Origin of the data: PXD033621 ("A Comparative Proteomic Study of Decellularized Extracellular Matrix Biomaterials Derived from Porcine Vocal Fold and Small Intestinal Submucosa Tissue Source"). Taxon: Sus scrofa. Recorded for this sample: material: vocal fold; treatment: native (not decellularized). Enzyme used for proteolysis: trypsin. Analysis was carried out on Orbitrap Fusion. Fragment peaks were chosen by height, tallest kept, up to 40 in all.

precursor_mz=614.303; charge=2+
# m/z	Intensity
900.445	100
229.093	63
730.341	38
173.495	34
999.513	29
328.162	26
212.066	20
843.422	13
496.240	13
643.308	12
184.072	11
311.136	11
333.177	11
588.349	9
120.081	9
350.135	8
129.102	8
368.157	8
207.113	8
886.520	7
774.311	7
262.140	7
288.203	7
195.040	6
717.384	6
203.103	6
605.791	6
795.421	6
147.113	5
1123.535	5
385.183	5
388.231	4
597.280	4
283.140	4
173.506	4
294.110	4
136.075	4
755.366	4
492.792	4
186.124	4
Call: NNVGLSFYADK
Match confidence: 0.99
Calculated monoisotopic mass: 1226.5932 Da | Share of listed intensity explained: 73% | Cleavages seen: 9 of 10 | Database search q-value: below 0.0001 | Neutral mass: 1226.591 Da
Matched peaks:
m/z 120.081: imm. F
m/z 129.102: y1-H2O
m/z 136.075: imm. Y
m/z 147.113: y1
m/z 212.066: b2-NH3
m/z 229.093: b2
m/z 262.140: y2
m/z 311.136: b3-NH3
m/z 328.162: b3
m/z 333.177: y3
m/z 350.135: int(YAD)
m/z 368.157: b4-NH3
m/z 385.183: b4
m/z 496.240: y4
m/z 605.791: precursor-NH3²⁺
m/z 643.308: y5
m/z 730.341: y6
m/z 843.422: y7
m/z 900.445: y8
m/z 999.513: y9